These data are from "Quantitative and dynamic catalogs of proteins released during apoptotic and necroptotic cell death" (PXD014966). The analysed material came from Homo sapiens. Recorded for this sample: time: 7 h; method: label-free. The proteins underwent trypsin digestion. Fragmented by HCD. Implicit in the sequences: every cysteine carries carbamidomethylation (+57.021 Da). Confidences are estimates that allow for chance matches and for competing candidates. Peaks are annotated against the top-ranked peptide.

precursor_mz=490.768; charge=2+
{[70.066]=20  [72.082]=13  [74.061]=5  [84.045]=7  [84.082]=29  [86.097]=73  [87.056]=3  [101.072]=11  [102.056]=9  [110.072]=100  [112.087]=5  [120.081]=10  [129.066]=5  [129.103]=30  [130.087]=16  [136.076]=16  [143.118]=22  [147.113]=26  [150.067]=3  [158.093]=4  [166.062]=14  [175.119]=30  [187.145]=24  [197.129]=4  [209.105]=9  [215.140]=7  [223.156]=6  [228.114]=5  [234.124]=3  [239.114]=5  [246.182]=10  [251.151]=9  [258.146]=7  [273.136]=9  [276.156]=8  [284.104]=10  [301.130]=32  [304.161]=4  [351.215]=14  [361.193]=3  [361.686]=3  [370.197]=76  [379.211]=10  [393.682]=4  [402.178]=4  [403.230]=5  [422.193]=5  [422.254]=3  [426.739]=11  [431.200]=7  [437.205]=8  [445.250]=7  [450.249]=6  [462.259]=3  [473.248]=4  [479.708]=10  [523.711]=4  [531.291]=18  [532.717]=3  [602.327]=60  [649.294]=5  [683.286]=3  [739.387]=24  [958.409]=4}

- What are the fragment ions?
  imm E-H2O	84.05
imm L/I	86.10
imm N	87.06
imm Q	101.07
imm E	102.06
imm H	110.07
imm R-NH3	112.09
y1-NH3	158.09
y1	175.12
internal-HA	209.11
a3	351.22
y6-NH3(2+)	361.69
y6(2+)	370.20
b3	379.21
a4	422.25
b4	450.25
y4	531.29
y5	602.33
y6	739.39

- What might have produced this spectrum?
  LQHANELR
Chance of being right: 95%

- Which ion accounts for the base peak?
  m/z 110.072 = imm H; the immonium ion of histidine.